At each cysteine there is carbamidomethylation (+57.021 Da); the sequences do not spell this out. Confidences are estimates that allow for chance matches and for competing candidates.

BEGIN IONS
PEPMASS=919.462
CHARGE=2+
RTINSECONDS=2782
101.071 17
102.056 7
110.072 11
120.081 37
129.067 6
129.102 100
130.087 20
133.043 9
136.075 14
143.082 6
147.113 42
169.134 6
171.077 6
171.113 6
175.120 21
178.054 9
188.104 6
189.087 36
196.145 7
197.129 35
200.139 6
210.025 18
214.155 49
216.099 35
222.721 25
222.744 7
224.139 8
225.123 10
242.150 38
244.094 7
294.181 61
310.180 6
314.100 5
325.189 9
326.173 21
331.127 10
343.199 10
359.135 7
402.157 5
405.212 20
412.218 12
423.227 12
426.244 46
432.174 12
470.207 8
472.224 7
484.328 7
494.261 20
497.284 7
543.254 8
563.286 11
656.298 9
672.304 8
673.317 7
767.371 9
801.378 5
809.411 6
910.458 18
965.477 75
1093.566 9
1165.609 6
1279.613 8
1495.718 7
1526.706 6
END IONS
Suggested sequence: QLTSQDAKPTCLAEFK at M+1
Conf.: probable, 90%
Could also be: none in contention
Mods: only the fixed ones
Formula: C79H129N21O27S
Share of listed intensity explained: 71%
Backbone bonds with an ion: 10 of 15
From protein: Protein-tyrosine kinase 2-beta (PTK2B, Q14289)
Species: Homo sapiens
Residues the ladder does not order: Q1-L2, S4-D6, P9-T10, C11-L12
Annotated peaks: 147.11 y1 +K, 294.18 y2 +F, 423.23 y3 +E, 494.26 y4 +A, 767.37 y6 +CL, 965.48 y8 +PT, 1093.57 y9 +K, 242.15 b2 +QL, 343.20 b3 +T, 673.32 b6 +SQD, 129.10 y1-H2O, 130.09 y1-NH3, 405.21 y3-H2O, 224.14 b2-H2O, 225.12 b2-NH3, 325.19 b3-H2O, 326.17 b3-NH3, 412.22 b4-H2O, 656.30 b6-NH3, 1526.71 b14-NH3, 101.07 a1, 214.16 a2, 910.46 parent-NH3²⁺, 171.08 internal TS-H2O, 188.10 internal SQ-CO, 189.09 internal TS, 200.14 internal AK, 216.10 internal SQ, 244.09 internal QD, 331.13 internal SQD, 432.17 internal TSQD, 472.22 internal PTCL, 672.30 internal PTCLAE, 102.06 immonium E, 120.08 immonium F, 133.04 immonium C(cam)

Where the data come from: The sample analysed here came from Homo sapiens. The sample: material: colon tissue; method: LC-MS/MS, Q Exactive HF. Protein digestion was performed with trypsin. The fragmentation method was HCD.